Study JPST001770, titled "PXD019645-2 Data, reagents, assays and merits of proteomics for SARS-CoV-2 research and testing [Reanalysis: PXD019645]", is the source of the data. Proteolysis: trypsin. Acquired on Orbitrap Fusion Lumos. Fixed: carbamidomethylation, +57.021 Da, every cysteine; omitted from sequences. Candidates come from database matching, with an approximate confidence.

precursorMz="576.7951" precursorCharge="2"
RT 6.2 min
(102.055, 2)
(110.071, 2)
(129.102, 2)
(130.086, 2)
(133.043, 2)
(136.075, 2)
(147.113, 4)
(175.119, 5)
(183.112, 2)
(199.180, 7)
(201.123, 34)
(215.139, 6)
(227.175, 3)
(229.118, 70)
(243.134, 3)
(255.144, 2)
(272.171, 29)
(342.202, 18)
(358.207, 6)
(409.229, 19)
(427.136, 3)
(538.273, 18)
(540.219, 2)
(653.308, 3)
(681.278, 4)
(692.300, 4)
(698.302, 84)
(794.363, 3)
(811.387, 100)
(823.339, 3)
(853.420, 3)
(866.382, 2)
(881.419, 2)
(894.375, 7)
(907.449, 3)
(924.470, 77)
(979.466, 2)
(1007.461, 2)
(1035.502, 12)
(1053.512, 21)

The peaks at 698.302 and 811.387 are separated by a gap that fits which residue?
The interval measures 113.085 and matches leucine or isoleucine (L/I), residue mass 113.084.

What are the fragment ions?
175.119 y1 +R, 272.171 y2 +P, 409.229 y3 +H, 538.273 y4 +E, 698.302 y5 +C, 811.387 y6 +L, 924.470 y7 +I, 1053.512 y8 +E, 229.118 b2 +VE, 342.202 b3 +I, 881.419 b7, 255.144 y2-NH3, 681.278 y5-NH3, 794.363 y6-NH3, 907.449 y7-NH3, 1035.502 y8-H2O, 201.123 a2, 853.420 a7, 199.180 int IL-CO, 215.139 int EI-CO, 227.175 int IL, 243.134 int EI, 427.136 int CEH, 540.219 int LCEH, 102.055 immonium E, 110.071 immonium H, 133.043 immonium C(cam)

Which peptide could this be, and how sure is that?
{"VEILCEHPR": "very strong"}

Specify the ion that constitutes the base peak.
The m/z 811.387 peak is y6, meaning the last 6 residues (LCEHPR), charge 1+.

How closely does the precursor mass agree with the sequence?
The calculated m/z is 576.7951, so the error is -0.1 ppm.

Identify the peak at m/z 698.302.
Ion: y5. m/z: 698.302. Corresponds to the last 5 residues (CEHPR), charge 1+.